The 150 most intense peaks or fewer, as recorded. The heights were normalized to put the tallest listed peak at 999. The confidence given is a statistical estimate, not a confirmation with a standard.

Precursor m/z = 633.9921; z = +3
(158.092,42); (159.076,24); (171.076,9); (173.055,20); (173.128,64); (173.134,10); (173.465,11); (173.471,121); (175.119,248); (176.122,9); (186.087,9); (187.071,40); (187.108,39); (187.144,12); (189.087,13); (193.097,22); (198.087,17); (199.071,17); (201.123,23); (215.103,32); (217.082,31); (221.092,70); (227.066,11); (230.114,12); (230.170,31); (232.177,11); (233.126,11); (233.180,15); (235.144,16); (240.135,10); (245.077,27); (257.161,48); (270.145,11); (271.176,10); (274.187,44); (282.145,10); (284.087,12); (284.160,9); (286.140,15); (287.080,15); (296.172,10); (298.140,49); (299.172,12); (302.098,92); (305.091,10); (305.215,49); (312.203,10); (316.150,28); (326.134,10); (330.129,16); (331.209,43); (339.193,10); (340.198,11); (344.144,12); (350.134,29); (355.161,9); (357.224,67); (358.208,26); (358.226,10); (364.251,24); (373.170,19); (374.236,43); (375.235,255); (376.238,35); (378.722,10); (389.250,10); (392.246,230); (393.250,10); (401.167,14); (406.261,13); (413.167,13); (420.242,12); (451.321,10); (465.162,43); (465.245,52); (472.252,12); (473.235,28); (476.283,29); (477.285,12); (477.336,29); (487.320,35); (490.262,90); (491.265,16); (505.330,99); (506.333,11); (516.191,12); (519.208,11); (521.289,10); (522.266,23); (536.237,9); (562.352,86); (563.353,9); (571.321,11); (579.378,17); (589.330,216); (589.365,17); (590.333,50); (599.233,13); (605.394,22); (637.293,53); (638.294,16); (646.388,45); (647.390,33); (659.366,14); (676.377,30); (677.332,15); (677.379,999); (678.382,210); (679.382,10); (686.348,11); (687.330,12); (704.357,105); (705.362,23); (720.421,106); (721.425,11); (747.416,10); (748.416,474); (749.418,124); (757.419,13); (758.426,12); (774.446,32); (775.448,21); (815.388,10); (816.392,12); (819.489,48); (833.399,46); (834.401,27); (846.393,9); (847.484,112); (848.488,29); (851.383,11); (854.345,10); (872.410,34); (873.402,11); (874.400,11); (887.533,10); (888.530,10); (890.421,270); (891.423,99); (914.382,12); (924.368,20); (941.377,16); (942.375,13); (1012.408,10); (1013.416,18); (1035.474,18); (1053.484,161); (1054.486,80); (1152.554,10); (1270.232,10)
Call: (+304.21)-SIGDAVYGEDVDTVR, 99%
Mods: an iTRAQ 8-plex tag on the N-terminus; Monoisotopic mass: 1898.9528 Da; Mass error: +0.9 ppm; Bonds covered: 14 of 14; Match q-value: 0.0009; From protein: Low specificity L-threonine aldolase (GLY1, P37303); Protein positions: 37-51; Precursor neutral mass: 1898.954 Da; Termini: one end was not made by the enzyme
Assignments: 175.119 -> y1+ +R, 274.187 -> y2+ +V, 375.235 -> y3+ +T, 490.262 -> y4+ +D, 589.330 -> y5+ +V, 704.357 -> y6+ +D, 833.399 -> y7+ +E, 890.421 -> y8+ +G, 1053.484 -> y9+ +Y, 1152.554 -> y10+ +V, 392.246 -> b1+ +(+304.21)-S, 505.330 -> b2+ +I, 562.352 -> b3+ +G, 677.379 -> b4+ +D, 748.416 -> b5+ +A, 847.484 -> b6+ +V, 158.092 -> y1-NH3+, 257.161 -> y2-NH3+, 357.224 -> y3-H2O+, 358.208 -> y3-NH3+, 472.252 -> y4-H2O+, 473.235 -> y4-NH3+, 571.321 -> y5-H2O+, 686.348 -> y6-H2O+, 687.330 -> y6-NH3+, 815.388 -> y7-H2O+, 872.410 -> y8-H2O+, 873.402 -> y8-NH3+, 1035.474 -> y9-H2O+, 487.320 -> b2-H2O+, 659.366 -> b4-H2O+, 364.251 -> a1+, 477.336 -> a2+, 720.421 -> a5+, 819.489 -> a6+, 159.076 -> internal DA-CO, 173.055 -> internal GD, 173.128 -> internal TV-CO, 187.071 -> internal DA, 187.108 -> internal DV-CO, 189.087 -> internal DT-CO, 193.097 -> internal YG-CO, 199.071 -> internal DT-H2O, 201.123 -> internal TV, 215.103 -> internal DV, 217.082 -> internal DT, 221.092 -> internal YG, 227.066 -> internal ED-H2O, 245.077 -> internal ED, 284.087 -> internal GED-H2O, 286.140 -> internal IGD, 298.140 -> internal VDT-H2O, 302.098 -> internal GED, 316.150 -> internal VDT, 326.134 -> internal EDV-H2O, 330.129 -> internal DVD, 344.144 -> internal EDV, 350.134 -> internal YGE, 401.167 -> internal GEDV, 465.162 -> internal YGED, 305.215 -> cleaved tag, 176.122 -> y1+ isotope, 358.226 -> y3-H2O+ isotope, 376.238 -> y3+ isotope, 393.250 -> b1+ isotope, 491.265 -> y4+ isotope, 506.333 -> b2+ isotope, 563.353 -> b3+ isotope, 590.333 -> y5+ isotope, 678.382 -> b4+ isotope, 679.382 -> b4+ 2nd isotope, 705.362 -> y6+ isotope, 721.425 -> a5+ isotope, 749.418 -> b5+ isotope, 834.401 -> y7+ isotope, 848.488 -> b6+ isotope, 874.400 -> y8-NH3+ isotope, 891.423 -> y8+ isotope, 1054.486 -> y9+ isotope

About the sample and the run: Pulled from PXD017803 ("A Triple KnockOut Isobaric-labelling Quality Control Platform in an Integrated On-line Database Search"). Material from Saccharomyces cerevisiae was analysed. The study presents a quality control platform for isobaric-tag (TMTpro) quantification built on a Triple Knock-Out yeast digest standard, in which knockout channels reveal ratio compression from ion interference. Labelled standard digests are acquired with different acquisition methods to compare interference and instrument performance. Yeast digests labelled with TMTpro following the SL-TMT protocol; analysed on Orbitrap Fusion/Fusion Lumos by real-time search SPS-MS3 or high-resolution MS2. Digestion protease: trypsin. Fragmented by HCD.